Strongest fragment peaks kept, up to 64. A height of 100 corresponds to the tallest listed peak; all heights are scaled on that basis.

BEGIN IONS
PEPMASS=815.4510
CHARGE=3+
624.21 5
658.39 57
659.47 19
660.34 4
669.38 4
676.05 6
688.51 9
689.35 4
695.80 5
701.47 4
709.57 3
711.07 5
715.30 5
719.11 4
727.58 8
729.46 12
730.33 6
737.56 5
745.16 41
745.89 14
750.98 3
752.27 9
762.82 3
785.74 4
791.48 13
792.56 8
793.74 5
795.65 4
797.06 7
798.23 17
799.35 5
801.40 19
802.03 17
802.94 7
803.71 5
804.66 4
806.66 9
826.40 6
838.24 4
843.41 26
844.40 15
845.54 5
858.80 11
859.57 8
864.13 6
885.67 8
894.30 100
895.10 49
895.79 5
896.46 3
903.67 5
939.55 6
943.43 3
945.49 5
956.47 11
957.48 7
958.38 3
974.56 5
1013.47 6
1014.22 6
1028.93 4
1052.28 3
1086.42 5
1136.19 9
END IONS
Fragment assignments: 894.30 [b_17(2+)]; 658.39 [y_6]; 745.16 [b_14(2+)]; 843.41 [y_8]; 659.47 [y_6+i]; 801.40 [b_15(2+)]; 844.40 [y_8+i]; 791.48 [b_8]; 729.46 [y_7]; 956.47 [y_9]; 858.80 [b_16(2+)]; 688.51 [b_13(2+)]; 792.56 [b_8+i]; 957.48 [y_9+i]; 826.40 [y_8-17]; 730.33 [y_7+i]
Best candidate: VVIDHGAVPIFVQLLNAPGDDVR
Probability: 0.90
Modifications: none
Elemental formula: C111H178N30O32
Calculated mass: 2443.3223 Da
Mass error: +3.6 ppm
Explained intensity: 53%
Bond coverage: 6 of 22
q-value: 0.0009
Protein match: Importin subunit alpha (KP509_02G072800, A0A8T2VEX8)
Location: 153-175
Taxon: Ceratopteris richardii

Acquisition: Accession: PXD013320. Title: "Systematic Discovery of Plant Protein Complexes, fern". The sample comes from Ceratopteris richardii. Sample details: run type: fraction series; material: frond extract; extract: native extract, size exclusion chromatography. Digestion: trypsin. Instrument = Orbitrap Fusion. Fragment m/z values are accurate only to about 0.5.